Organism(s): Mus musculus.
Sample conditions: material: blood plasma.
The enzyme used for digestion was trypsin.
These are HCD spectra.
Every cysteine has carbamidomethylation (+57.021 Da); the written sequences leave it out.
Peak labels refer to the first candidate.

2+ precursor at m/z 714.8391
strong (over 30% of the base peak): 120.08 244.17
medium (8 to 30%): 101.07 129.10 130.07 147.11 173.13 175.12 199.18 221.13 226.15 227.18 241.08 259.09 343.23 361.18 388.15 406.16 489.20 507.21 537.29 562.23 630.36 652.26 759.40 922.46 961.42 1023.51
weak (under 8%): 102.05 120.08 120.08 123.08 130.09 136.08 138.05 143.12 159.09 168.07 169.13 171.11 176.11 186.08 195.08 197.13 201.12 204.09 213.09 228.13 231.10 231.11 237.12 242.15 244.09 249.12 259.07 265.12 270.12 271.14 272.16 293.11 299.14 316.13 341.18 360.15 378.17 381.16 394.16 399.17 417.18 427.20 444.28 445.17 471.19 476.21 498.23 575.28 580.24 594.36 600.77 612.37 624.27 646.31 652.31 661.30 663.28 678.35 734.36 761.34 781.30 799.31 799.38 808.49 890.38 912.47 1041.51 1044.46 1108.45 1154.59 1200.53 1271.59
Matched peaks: y1 +K at 147.11; y2 +P at 244.17; y3 +V at 343.23; y4 +T at 444.28; y5 +W at 630.36; y6 +E at 759.40; y7 +Y at 922.46; y8 +T at 1023.51; b2 +[Formyl]-ET at 259.09; b3 +F at 406.16; b4 +T at 507.21; b6 +YE at 799.31; y1-H2O at 129.10; y1-NH3 at 130.09; y2-H2O at 226.15; b2-H2O at 241.08; b3-H2O at 388.15; b4-H2O at 489.20; b5-H2O at 652.26; b6-H2O at 781.30; a2 at 231.10; a3 at 378.17; internal VP-CO at 169.13; internal TV-CO at 173.13; internal VP at 197.13; internal TV at 201.12; internal TF-CO at 221.13; internal TF-H2O at 231.11; internal TY-CO at 237.12; internal TF at 249.12; internal TY at 265.12; internal YE at 293.11; internal EW at 316.13; internal TYE at 394.16; internal EWT-H2O at 399.17; internal EWT at 417.18; internal TYEW at 580.24; imm. E at 102.05; imm. F at 120.08; imm. Y at 136.08; imm. W at 159.09
Call: [Formyl]-ETFTYEWTVPK
Estimated confidence: 75%
Next best: ET[Formyl]FTYEWTVPK 10%
Positional isomers that this scan does not fully resolve.
Observed mass: 1427.664 Da